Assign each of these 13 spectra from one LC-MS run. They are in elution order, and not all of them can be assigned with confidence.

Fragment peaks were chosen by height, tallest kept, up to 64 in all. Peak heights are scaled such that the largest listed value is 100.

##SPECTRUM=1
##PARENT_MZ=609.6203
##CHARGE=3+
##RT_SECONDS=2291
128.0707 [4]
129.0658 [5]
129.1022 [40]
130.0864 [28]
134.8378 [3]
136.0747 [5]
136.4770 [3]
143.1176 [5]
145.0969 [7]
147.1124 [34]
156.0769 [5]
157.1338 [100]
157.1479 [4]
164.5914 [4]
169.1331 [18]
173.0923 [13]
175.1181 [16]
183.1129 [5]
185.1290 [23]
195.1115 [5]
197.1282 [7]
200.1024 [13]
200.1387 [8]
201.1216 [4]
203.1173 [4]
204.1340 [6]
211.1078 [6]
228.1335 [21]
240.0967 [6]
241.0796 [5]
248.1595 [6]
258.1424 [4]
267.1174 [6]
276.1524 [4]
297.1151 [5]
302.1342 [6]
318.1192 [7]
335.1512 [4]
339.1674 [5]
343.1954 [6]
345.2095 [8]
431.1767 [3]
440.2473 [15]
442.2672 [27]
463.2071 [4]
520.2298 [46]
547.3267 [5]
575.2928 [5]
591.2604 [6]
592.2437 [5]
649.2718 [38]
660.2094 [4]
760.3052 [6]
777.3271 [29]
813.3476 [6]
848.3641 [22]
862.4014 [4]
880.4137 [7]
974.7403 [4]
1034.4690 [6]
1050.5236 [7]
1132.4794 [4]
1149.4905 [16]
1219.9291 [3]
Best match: AIQEVHN(+0.98)SVAQEGQC(+57.02)R - confident, 98%
Elemental formula: C73H119N25O28S
Ions assigned: 157.1338 a(2); 175.1181 y(1); 185.1290 b(2); 200.1024 int. AQ; 258.1424 int. SVA; 302.1342 int. N(+0.98)SV; 318.1192 y(2)-NH3; 335.1512 y(2); 463.2071 y(3); 520.2298 y(4); 649.2718 y(5); 760.3052 y(6)-NH3; 777.3271 y(6); 813.3476 y(14)-NH3++; 848.3641 y(7); 862.4014 b(8)-H2O; 880.4137 b(8); 1034.4690 y(9); 1050.5236 b(10); 1132.4794 y(10)-NH3; 1149.4905 y(10)

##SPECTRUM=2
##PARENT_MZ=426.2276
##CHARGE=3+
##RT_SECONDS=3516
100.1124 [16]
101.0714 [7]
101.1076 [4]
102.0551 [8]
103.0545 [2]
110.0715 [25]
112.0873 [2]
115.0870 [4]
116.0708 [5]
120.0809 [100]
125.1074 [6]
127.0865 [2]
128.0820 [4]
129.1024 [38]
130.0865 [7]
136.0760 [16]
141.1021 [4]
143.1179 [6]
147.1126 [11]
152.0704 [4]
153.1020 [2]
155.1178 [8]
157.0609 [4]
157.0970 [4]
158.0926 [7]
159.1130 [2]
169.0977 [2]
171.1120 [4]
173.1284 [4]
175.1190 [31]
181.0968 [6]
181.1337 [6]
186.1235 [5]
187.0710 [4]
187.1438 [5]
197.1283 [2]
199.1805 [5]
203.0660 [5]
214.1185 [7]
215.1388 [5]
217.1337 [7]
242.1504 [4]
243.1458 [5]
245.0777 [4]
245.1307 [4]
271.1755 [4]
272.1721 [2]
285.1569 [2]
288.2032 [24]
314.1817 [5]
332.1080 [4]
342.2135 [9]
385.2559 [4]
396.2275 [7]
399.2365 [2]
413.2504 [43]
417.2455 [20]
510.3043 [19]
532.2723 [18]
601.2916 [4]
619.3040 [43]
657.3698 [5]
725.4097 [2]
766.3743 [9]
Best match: KNVAPFSDELR at M+1 - confident, 99%
Elemental formula: C56H90N16O18
Ions assigned: 101.1076 a(1); 102.0551 imm. E; 112.0873 imm. R-NH3; 120.0809 imm. F; 141.1021 int. AP-CO; 143.1179 int. VA-CO; 158.0926 y(1)-NH3; 169.0977 int. AP; 171.1120 int. VA; 175.1190 y(1); 186.1235 int. NV-CO; 203.0660 int. SD; 214.1185 int. NV; 217.1337 int. PF-CO; 243.1458 b(2); 245.0777 int. DE; 245.1307 int. PF; 271.1755 y(2)-NH3; 285.1569 int. NVA; 288.2032 y(2); 332.1080 int. SDE; 342.2135 b(3); 385.2559 a(4); 396.2275 b(4)-NH3; 399.2365 y(3)-H2O; 413.2504 b(4); 417.2455 y(3); 510.3043 b(5); 532.2723 y(4); 601.2916 y(5)-H2O; 619.3040 y(5); 657.3698 b(6); 766.3743 y(6)

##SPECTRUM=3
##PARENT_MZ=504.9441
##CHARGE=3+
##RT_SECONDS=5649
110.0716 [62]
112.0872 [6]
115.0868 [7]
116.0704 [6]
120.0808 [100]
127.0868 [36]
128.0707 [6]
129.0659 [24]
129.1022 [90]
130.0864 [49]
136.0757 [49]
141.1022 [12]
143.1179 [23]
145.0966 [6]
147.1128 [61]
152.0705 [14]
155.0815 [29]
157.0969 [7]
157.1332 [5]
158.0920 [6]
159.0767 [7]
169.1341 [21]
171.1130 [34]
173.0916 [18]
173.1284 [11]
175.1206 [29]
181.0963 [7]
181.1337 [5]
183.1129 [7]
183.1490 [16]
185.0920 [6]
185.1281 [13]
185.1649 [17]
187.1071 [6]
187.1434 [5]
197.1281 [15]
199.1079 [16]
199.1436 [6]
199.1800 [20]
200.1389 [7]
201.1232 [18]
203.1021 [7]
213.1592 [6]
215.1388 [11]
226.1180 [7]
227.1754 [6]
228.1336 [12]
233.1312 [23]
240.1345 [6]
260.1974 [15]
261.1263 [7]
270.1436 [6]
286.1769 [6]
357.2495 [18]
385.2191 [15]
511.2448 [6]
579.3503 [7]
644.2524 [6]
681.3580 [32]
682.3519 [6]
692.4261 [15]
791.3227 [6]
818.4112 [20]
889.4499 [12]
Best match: AGPTALLAHGIGYGSK - probable, 90%
Elemental formula: C68H109N19O20 | From protein: protein deglycase (PARK7, H0YWD3) | Residues: 145-160 | Specificity: one end was not made by the enzyme
Ions assigned: 110.0716 imm. H; 129.0659 b(2); 129.1022 y(1)-H2O; 130.0864 y(1)-NH3; 136.0757 imm. Y; 147.1128 y(1); 226.1180 b(3); 228.1336 int. GIG; 270.1436 int. PTA; 286.1769 int. TAL; 511.2448 y(5); 681.3580 y(7); 818.4112 y(8); 889.4499 y(9)

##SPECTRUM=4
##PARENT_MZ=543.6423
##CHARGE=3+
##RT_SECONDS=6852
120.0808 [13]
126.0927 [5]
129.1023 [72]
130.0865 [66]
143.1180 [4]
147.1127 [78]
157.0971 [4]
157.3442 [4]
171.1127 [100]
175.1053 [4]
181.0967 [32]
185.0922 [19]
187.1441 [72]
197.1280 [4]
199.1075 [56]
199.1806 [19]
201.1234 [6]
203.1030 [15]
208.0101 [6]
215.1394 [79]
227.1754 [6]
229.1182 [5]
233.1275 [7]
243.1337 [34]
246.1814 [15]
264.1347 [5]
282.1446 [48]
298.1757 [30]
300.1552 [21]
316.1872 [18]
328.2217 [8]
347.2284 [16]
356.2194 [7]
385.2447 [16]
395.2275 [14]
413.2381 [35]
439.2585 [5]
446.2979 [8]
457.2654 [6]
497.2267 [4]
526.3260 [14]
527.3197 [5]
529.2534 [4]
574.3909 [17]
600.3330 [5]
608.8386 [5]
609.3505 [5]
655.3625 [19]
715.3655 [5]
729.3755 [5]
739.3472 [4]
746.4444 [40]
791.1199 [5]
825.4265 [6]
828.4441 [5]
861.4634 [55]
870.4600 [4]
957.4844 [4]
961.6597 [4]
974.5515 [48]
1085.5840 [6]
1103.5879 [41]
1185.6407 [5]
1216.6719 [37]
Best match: PTTIIELDGDKVTVK - confident, 99%
Elemental formula: C72H125N17O25
Ions assigned: 129.1023 y(1)-H2O; 130.0865 y(1)-NH3; 147.1127 y(1); 171.1127 a(2); 181.0967 b(2)-H2O; 185.0922 int. TT-H2O; 199.1075 b(2); 199.1806 int. II-CO; 201.1234 int. VT; 203.1030 int. TT; 215.1394 y(4)-NH3++; 227.1754 int. II; 229.1182 int. LD; 243.1337 int. IE; 246.1814 y(2); 282.1446 b(3)-H2O; 298.1757 int. TTI-H2O; 300.1552 b(3); 316.1872 int. TTI; 328.2217 int. TII; 347.2284 y(3); 356.2194 int. IIE; 385.2447 a(4); 395.2275 b(4)-H2O; 413.2381 b(4); 446.2979 y(4); 457.2654 int. TIIE; 526.3260 b(5); 574.3909 y(5); 600.3330 y(11)-NH3++; 608.8386 y(11)++; 655.3625 b(6); 746.4444 y(7); 861.4634 y(8); 974.5515 y(9); 1085.5840 y(10)-H2O; 1103.5879 y(10); 1216.6719 y(11)

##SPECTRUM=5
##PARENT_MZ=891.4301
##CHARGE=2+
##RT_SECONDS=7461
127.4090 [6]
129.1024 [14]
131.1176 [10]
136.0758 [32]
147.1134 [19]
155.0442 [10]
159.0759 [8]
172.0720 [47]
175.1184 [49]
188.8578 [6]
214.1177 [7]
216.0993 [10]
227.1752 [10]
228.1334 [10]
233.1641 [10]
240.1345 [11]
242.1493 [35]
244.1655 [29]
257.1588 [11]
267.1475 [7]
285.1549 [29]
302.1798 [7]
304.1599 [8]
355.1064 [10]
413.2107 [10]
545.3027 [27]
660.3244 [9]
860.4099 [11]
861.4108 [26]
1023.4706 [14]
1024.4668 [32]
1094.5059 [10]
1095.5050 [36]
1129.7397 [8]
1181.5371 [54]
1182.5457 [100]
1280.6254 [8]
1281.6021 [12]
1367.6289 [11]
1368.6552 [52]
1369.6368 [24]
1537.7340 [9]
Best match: GNLQSVSAYAEDLQER at M+2 - confident, 99%
Elemental formula: C74H118N22O29 | From protein: Apolipoprotein A-IV (APOA4, A0A674GTH7) | Residues: 64-79
Ions assigned: 136.0758 imm. Y; 155.0442 b(2)-NH3; 159.0759 int. SA; 172.0720 b(2); 175.1184 y(1); 216.0993 int. QS; 228.1334 int. NL; 242.1493 int. LQ; 257.1588 a(3); 267.1475 b(3)-H2O; 285.1549 b(3); 304.1599 y(2); 413.2107 b(4); 545.3027 y(4); 660.3244 y(5); 860.4099 y(7); 861.4108 y(7) isotope; 1023.4706 y(8); 1024.4668 y(8) isotope; 1094.5059 y(9); 1095.5050 y(9) isotope; 1181.5371 y(10); 1182.5457 y(10) isotope; 1367.6289 y(12)

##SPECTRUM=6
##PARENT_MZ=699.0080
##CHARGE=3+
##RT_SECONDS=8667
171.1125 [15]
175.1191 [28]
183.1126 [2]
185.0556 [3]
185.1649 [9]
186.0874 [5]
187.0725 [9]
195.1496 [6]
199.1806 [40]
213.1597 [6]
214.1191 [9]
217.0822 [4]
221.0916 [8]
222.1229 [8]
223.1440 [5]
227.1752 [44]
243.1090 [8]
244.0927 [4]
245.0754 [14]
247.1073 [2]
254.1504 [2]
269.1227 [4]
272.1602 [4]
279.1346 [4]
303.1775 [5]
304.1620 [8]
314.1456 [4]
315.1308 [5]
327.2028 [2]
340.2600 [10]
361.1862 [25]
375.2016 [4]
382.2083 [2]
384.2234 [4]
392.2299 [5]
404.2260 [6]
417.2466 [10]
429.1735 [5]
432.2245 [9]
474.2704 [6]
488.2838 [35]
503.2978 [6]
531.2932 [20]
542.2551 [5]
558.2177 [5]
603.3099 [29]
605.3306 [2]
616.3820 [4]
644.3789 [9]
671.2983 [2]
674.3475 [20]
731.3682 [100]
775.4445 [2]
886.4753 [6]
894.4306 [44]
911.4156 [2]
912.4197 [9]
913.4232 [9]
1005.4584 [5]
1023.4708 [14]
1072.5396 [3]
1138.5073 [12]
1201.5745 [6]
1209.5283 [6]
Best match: AVFGK(+27.99)IGGQADEYGADALER - probable, 90%
Elemental formula: C91H139N25O32
Ions assigned: 171.1125 b(2); 175.1191 y(1); 186.0874 int. GQ; 187.0725 int. AD; 214.1191 int. GK(+27.99); 217.0822 int. DE-CO; 221.0916 int. YG; 243.1090 int. GGQ; 244.0927 int. GAD; 245.0754 int. DE; 304.1620 y(2); 314.1456 int. GGQA; 315.1308 int. QAD; 327.2028 int. GK(+27.99)I; 361.1862 int. FGK(+27.99); 375.2016 b(4); 384.2234 int. GK(+27.99)IG; 417.2466 y(3); 474.2704 int. FGK(+27.99)I; 488.2838 y(4); 503.2978 a(5); 531.2932 b(5); 603.3099 y(5); 616.3820 a(6); 644.3789 b(6); 674.3475 y(6); 731.3682 y(7); 886.4753 b(9); 894.4306 y(8); 1005.4584 y(9)-H2O; 1023.4708 y(9); 1072.5396 b(11); 1138.5073 y(10); 1201.5745 b(12); 1209.5283 y(11)

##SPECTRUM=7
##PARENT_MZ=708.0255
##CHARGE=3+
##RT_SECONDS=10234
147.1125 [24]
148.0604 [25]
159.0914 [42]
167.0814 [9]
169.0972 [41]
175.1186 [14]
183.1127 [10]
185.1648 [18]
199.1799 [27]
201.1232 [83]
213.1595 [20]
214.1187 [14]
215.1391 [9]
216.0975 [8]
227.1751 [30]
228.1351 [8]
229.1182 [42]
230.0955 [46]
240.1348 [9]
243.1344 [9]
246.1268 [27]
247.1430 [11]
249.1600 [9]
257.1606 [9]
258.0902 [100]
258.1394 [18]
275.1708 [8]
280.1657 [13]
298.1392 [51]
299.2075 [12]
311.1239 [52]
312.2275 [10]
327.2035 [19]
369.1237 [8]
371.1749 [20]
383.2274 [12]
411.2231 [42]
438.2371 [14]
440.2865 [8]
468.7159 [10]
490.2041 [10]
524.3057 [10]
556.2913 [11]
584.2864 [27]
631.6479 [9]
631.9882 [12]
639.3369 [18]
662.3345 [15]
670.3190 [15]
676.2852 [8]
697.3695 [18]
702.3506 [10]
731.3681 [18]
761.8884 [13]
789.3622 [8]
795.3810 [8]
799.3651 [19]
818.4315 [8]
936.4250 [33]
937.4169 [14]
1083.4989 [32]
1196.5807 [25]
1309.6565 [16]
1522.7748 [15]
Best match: VEPC(+57.02)IGGVILFHETMYQK at M+1 - confident, 99%
Elemental formula: C96H149N23O27S2
Ions assigned: 147.1125 y(1); 201.1232 a(2); 214.1187 int. GGV; 228.1351 int. IGG; 229.1182 b(2); 257.1606 y(2)-H2O; 275.1708 y(2); 327.2035 int. IGGV; 371.1749 int. PC(+57.02)I; 438.2371 y(3); 468.7159 y(7)++; 584.2864 int. PC(+57.02)IGGV; 631.6479 y(16)+++; 631.9882 y(16)+++ isotope; 670.3190 y(5); 761.8884 y(13)++; 799.3651 y(6); 818.4315 y(14)++; 936.4250 y(7); 1083.4989 y(8); 1196.5807 y(9); 1309.6565 y(10); 1522.7748 y(13)

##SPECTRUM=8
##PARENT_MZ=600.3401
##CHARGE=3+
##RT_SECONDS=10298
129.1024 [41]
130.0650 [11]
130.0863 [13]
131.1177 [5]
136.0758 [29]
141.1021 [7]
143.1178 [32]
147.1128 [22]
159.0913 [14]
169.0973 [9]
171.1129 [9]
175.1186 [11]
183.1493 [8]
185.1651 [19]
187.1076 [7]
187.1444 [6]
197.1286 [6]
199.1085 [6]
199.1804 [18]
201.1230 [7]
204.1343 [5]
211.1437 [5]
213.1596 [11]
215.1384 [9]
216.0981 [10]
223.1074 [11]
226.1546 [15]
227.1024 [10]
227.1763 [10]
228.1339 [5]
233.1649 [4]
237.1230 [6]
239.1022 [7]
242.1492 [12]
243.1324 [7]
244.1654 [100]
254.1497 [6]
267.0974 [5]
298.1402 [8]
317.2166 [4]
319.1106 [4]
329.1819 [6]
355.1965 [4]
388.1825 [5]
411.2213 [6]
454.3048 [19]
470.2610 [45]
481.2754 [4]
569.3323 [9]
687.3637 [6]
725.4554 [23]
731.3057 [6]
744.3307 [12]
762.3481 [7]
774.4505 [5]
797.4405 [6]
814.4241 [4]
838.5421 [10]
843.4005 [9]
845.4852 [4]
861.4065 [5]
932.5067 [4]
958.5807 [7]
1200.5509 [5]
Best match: QM(+15.99)LAGSGTVVLGTIPIPK at M+1 - probable, 90%
Elemental formula: C80H140N20O24S
Ions assigned: 129.1024 y(1)-H2O; 130.0863 y(1)-NH3; 147.1128 y(1); 216.0981 int. AGS; 226.1546 y(2)-H2O; 242.1492 int. LAG; 244.1654 y(2); 329.1819 int. LAGS; 454.3048 y(4); 725.4554 y(7); 744.3307 b(8)-H2O; 762.3481 b(8); 838.5421 y(8); 843.4005 b(9)-H2O; 861.4065 b(9)

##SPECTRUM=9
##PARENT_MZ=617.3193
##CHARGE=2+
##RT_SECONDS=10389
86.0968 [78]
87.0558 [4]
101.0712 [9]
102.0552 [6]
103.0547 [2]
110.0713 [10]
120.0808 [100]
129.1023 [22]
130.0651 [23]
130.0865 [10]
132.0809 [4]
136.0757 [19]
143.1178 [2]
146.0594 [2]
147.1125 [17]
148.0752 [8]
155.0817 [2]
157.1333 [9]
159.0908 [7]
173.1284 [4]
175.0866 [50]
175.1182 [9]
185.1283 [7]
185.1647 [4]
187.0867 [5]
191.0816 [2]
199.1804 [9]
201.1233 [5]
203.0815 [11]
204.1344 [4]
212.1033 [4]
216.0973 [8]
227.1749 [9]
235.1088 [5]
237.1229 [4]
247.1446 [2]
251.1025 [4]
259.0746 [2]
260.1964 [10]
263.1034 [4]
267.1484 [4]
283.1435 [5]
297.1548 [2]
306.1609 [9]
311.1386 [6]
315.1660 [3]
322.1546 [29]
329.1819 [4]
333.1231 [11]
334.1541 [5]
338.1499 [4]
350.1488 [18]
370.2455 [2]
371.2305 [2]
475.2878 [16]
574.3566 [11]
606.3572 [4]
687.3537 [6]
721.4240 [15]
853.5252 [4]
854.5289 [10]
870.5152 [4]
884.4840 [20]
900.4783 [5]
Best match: FW(+15.99)YFVSQLK - likely, 75%
Ions assigned: 86.0968 imm. L/I; 101.0712 imm. Q; 120.0808 imm. F; 129.1023 y(1)-H2O; 130.0865 y(1)-NH3; 136.0757 imm. Y; 147.1125 y(1); 159.0908 imm. W; 216.0973 int. SQ; 247.1446 int. FV; 260.1964 y(2); 283.1435 int. YF-CO; 297.1548 int. VSQ-H2O; 311.1386 int. YF; 315.1660 int. VSQ; 322.1546 a(2); 329.1819 int. SQL; 350.1488 b(2); 370.2455 y(3)-H2O; 371.2305 y(3)-NH3; 475.2878 y(4); 574.3566 y(5); 721.4240 y(6); 884.4840 y(7)

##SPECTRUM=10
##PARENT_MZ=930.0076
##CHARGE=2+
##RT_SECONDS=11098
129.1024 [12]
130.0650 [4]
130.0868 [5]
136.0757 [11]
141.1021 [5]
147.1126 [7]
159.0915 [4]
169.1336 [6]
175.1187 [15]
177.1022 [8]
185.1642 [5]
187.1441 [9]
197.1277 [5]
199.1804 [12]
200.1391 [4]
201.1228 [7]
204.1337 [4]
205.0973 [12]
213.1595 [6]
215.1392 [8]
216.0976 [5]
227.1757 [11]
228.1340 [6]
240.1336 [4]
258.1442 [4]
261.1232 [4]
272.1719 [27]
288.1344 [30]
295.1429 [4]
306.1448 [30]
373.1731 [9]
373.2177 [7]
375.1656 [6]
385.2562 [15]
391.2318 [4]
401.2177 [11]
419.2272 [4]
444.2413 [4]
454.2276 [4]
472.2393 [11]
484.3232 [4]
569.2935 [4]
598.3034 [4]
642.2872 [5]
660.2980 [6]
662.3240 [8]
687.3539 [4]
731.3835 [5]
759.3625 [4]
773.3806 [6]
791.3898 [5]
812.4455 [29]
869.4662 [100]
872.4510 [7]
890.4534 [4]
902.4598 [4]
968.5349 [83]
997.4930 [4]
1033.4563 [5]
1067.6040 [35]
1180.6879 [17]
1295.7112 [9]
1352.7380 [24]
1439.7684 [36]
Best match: GFTISGDLVVGPC(+57.02)AVLPR at M+1 - probable, 90%
Elemental formula: C83H136N22O24S | From protein: NADH dehydrogenase [ubiquinone] 1 alpha subcomplex assembly factor 3 (NDUFAF3, H0ZFC8) | Residues: 69-86
Ions assigned: 175.1187 y(1); 177.1022 a(2); 185.1642 int. LV-CO; 187.1441 int. TI-CO; 197.1277 int. TI-H2O; 201.1228 int. IS; 205.0973 b(2); 213.1595 int. LV; 215.1392 int. TI; 240.1336 int. ISG-H2O; 258.1442 int. ISG; 272.1719 y(2); 288.1344 b(3)-H2O; 306.1448 b(3); 373.1731 int. ISGD; 385.2562 y(3); 391.2318 a(4); 401.2177 b(4)-H2O; 419.2272 b(4); 484.3232 y(4); 660.2980 b(7)-H2O; 773.3806 b(8)-H2O; 791.3898 b(8); 812.4455 y(7); 869.4662 y(8); 872.4510 b(9)-H2O; 968.5349 y(9); 1067.6040 y(10); 1180.6879 y(11); 1295.7112 y(12); 1352.7380 y(13); 1439.7684 y(14)

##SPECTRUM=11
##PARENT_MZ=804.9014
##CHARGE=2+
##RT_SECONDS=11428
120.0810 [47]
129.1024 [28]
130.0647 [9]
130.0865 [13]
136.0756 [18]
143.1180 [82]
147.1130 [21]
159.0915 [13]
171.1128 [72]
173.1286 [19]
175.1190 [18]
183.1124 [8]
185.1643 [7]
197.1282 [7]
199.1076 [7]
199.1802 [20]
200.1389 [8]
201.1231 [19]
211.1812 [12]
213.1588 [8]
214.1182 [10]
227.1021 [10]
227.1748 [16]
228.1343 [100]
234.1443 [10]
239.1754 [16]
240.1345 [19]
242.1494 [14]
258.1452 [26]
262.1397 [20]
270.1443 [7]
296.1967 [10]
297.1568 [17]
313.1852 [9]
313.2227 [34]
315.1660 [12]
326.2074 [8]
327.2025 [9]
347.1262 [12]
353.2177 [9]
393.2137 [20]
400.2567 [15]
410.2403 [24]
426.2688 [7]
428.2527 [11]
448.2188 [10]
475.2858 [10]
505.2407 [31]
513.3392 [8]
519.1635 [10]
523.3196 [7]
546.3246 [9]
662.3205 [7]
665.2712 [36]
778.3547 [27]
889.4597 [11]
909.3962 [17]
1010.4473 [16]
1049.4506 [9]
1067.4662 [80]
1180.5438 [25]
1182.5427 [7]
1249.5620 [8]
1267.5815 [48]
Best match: GLGLSLGTMLC(+57.02)GWDK at M+1 - confident, 99%
Elemental formula: C70H114N18O21S2
Ions assigned: 129.1024 y(1)-H2O; 130.0865 y(1)-NH3; 143.1180 a(2); 147.1130 y(1); 159.0915 imm. W; 171.1128 b(2); 173.1286 int. LS-CO; 183.1124 int. LS-H2O; 200.1389 a(3); 201.1231 int. LS; 228.1343 b(3); 240.1345 int. GLS-H2O; 258.1452 int. GLS; 262.1397 y(2); 400.2567 a(5); 410.2403 b(5)-H2O; 428.2527 b(5); 448.2188 y(3); 505.2407 y(4); 519.1635 int. C(+57.02)GWD; 523.3196 b(6)-H2O; 665.2712 y(5); 778.3547 y(6); 909.3962 y(7); 1010.4473 y(8); 1049.4506 y(9)-H2O; 1067.4662 y(9); 1180.5438 y(10); 1249.5620 y(11)-H2O; 1267.5815 y(11)

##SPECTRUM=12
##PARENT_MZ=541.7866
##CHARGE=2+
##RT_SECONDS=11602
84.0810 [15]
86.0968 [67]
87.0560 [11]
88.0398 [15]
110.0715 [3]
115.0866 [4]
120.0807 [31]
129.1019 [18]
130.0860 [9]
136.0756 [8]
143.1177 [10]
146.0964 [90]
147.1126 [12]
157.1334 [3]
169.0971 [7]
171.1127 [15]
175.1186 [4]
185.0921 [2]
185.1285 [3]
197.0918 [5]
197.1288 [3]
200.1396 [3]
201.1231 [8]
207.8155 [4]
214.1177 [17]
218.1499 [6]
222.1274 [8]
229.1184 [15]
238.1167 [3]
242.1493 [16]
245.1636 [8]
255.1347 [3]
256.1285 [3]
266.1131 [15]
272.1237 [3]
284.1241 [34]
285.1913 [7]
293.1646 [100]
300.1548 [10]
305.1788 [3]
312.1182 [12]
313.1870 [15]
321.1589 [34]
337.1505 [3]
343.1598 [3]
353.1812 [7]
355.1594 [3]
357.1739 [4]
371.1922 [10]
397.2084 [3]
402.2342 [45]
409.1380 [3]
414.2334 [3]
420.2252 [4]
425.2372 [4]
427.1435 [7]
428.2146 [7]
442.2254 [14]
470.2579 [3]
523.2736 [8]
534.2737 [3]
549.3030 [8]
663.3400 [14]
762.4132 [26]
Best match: (+26.02)-FFVNFPSAK - probable, 85%
From protein: superoxide dismutase (CYGB, A0A674GE23) | Residues: 49-57
Ions assigned: 84.0810 imm. K-NH3; 87.0560 imm. N; 120.0807 imm. F; 129.1019 y(1)-H2O; 130.0860 y(1)-NH3; 146.0964 a(1); 147.1126 y(1); 185.0921 int. PS; 200.1396 y(2)-H2O; 201.1231 y(2)-NH3; 214.1177 int. VN; 218.1499 y(2); 238.1167 int. PSA-H2O; 256.1285 int. PSA; 293.1646 a(2); 305.1788 y(3); 321.1589 b(2); 402.2342 y(4); 420.2252 b(3); 534.2737 b(4); 549.3030 y(5); 663.3400 y(6); 762.4132 y(7)

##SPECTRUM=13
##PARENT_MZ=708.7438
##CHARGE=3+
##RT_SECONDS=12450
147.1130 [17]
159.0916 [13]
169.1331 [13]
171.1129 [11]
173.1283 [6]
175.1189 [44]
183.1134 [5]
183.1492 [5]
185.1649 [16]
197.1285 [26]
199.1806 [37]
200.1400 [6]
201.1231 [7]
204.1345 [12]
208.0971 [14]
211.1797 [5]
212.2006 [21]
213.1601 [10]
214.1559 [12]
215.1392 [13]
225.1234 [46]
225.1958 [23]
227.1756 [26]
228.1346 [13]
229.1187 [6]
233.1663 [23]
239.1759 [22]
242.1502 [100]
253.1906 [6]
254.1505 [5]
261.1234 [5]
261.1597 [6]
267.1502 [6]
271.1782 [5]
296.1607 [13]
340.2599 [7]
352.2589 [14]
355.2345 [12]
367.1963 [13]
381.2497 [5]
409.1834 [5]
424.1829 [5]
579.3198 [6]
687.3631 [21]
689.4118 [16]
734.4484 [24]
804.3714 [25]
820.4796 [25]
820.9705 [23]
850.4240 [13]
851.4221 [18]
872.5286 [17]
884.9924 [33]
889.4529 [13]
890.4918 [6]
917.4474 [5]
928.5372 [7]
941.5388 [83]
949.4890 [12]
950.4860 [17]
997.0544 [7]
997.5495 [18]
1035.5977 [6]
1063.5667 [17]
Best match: LQLEGDIEALREELILLR at M+1 - probable, 90%
Elemental formula: C94H163N25O30 | From protein: Keratin 18 (KRT18, A0A674HCD6) | Residues: 221-238
Ions assigned: 175.1189 y(1); 214.1559 a(2); 225.1234 b(2)-NH3; 242.1502 b(2); 271.1782 y(2)-NH3; 340.2599 int. LIL; 355.2345 b(3); 734.4484 y(12)++; 820.4796 y(14)++; 884.9924 y(15)++; 941.5388 y(16)++; 997.0544 y(17)-NH3++; 997.5495 y(17)-NH3++ isotope

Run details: Taxon: Taeniopygia guttata. The protease here was trypsin. Fragment spectra were generated by HCD and measured on Q Exactive.